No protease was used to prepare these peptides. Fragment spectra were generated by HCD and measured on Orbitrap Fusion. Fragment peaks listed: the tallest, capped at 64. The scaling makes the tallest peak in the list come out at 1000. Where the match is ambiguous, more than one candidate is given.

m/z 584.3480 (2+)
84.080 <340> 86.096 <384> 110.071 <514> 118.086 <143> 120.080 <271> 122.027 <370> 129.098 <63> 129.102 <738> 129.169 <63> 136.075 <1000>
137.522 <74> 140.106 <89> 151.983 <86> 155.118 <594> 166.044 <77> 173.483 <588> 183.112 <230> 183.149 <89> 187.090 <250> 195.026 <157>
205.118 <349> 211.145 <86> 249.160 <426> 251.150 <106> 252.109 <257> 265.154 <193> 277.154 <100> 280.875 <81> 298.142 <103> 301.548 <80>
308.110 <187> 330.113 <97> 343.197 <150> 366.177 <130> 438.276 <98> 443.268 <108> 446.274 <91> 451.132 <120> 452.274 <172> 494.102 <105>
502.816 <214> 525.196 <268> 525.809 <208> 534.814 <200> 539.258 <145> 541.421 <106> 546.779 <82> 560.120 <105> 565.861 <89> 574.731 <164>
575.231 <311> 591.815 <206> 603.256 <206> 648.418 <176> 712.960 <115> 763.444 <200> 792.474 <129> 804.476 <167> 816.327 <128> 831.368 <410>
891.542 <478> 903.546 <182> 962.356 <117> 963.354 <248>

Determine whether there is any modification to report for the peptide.
No.

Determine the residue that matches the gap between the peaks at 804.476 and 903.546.
Gap: 99.070 | Match: valine (V) | Residue mass: 99.068

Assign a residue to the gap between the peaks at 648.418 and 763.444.
It works out to 115.026, which fits aspartate (D) (residue mass 115.027).

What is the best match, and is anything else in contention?
1. YLKDRKVFV - very high, 99%

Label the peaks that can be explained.
imm. K-NH3 = 84.080, imm. L/I = 86.096, y1 = 118.086, imm. F = 120.080, imm. Y = 136.075, a2 = 249.160, y2 = 265.154, b2 = 277.154, b7-H2O 2+ = 443.268, y7 2+ = 446.274, b7 2+ = 452.274, y8 2+ = 502.816, b8 2+ = 525.809, y5 = 648.418, y6 = 763.444, b6 = 804.476, y7 = 891.542, b7 = 903.546

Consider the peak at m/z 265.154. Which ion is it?
For m/z 265.154, the assignment is y2: the last 2 residues (FV), charge 1+.

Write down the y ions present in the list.
y1, y2, y5, y6, y7 and y8.

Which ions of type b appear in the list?
b2, b6, b7 and b8.

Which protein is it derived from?
Beta-arrestin-2 (ARRB2, P32121), residues 48 to 56.